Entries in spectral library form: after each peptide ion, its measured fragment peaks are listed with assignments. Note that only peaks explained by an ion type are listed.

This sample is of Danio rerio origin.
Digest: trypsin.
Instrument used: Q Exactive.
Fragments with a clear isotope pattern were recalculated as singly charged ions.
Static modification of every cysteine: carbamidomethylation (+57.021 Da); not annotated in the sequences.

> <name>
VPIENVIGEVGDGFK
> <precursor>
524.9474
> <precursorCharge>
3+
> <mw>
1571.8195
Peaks
102.055 = 25 = immonium E, 120.081 = 86 = immonium F, 129.102 = 40 = y(1)-H2O
130.086 = 18 = y(1)-NH3, 147.113 = 30 = y(1), 159.076 = 10 = internal GE-CO
169.133 = 5 = a(2), 183.149 = 10 = internal PI-CO, 187.071 = 18 = internal GE
197.128 = 11 = b(2), 211.144 = 9 = internal PI, 215.139 = 7 = internal IE-CO
230.077 = 10 = internal GDG, 243.133 = 6 = internal IE, 244.093 = 7 = internal EN
294.181 = 10 = y(2), 310.212 = 5 = b(3), 340.187 = 15 = internal PIE
351.202 = 41 = y(3), 377.146 = 5 = internal GDGF, 439.254 = 11 = b(4)
454.228 = 19 = internal PIEN, 466.234 = 22 = y(4), 523.249 = 40 = y(5)
536.270 = 9 = b(5)-NH3, 553.298 = 91 = b(5), 622.319 = 47 = y(6)
652.366 = 72 = b(6), 808.381 = 100 = y(8)
Estimated confidence: confident

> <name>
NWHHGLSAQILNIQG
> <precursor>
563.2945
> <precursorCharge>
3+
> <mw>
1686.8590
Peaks
101.071 = 15 = immonium Q, 110.071 = 2 = immonium H, 173.128 = 3 = internal LS-CO
183.113 = 2 = internal LS-H2O, 186.087 = 15 = y(2)-H2O, 187.071 = 15 = y(2)-NH3
200.103 = 1 = internal AQ, 200.139 = 5 = internal LN-CO, 201.123 = 2 = internal LS
204.097 = 10 = y(2), 228.134 = 8 = internal LN, 242.149 = 4 = internal QI
273.135 = 3 = a(2), 275.126 = 1 = internal HH, 287.133 = 1 = internal SAQ
300.155 = 2 = y(3)-NH3, 301.128 = 1 = b(2), 341.217 = 2 = internal ILN
438.188 = 3 = b(3), 507.240 = 3 = b(9)-H2O^2, 677.837 = 1 = b(12)-NH3^2
745.351 = 4 = b(6), 885.411 = 4 = b(8)-H2O, 903.422 = 11 = b(8)
1003.484 = 14 = a(9), 1014.454 = 8 = b(9)-NH3, 1031.480 = 100 = b(9)
1116.565 = 9 = a(10), 1144.562 = 52 = b(10), 1257.638 = 11 = b(11)
1371.686 = 8 = b(12)
Estimated confidence: confident